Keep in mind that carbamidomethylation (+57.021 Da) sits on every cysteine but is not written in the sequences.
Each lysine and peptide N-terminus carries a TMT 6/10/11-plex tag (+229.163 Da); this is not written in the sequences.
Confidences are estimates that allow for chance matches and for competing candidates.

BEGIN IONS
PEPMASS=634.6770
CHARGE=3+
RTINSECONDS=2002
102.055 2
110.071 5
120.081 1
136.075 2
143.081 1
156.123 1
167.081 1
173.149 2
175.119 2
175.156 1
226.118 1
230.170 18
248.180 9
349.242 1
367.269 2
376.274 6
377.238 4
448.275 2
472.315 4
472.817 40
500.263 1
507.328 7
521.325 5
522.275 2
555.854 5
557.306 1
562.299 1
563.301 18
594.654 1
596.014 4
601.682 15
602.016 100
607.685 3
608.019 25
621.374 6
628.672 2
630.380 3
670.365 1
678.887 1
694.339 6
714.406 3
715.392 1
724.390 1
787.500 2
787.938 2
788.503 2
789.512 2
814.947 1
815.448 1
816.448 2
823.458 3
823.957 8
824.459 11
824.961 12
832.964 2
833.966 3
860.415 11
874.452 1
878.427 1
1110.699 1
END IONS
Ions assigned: y1 = 376.27 | y2 2+ = 367.27 | y4 2+ = 472.82 | y7 2+ = 670.37 | b1 = 377.24 | b2 = 448.28 | b3 = 563.30 | b4 = 694.34 | y5-H3PO4 2+ = 507.33 | y6-H3PO4 = 1110.70 | y6-H3PO4 2+ = 555.85 | y7-H3PO4 2+ = 621.37 | y8-H3PO4 2+ = 678.89 | y9-H3PO4 2+ = 714.41 | b6-H3PO4 = 860.42 | a1 = 349.24 | precursor-H3PO4 3+ = 602.02 | precursor-H2O 3+ = 628.67 | immonium F = 120.08 | whole tag = 230.17
Best hit: FADMPS(ph)PNKK, probability 99%
Formula: C74[13C]12H140N16[15N]3O24PS | Theoretical neutral mass: 1901.0091 Da | Explained intensity: 62% | Protein match: WW domain-binding protein 11 (wbp11, Q6P0D5) | Residues: 280-289 | Measured neutral mass: 1901.009 Da | Order taken from the database: P5-S6, P7-N8

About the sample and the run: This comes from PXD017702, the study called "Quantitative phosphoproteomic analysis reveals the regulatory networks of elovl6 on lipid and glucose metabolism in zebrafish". This one is from Danio rerio. The protein sample was treated with trypsin for digestion. Setup: Q Exactive Plus, HCD.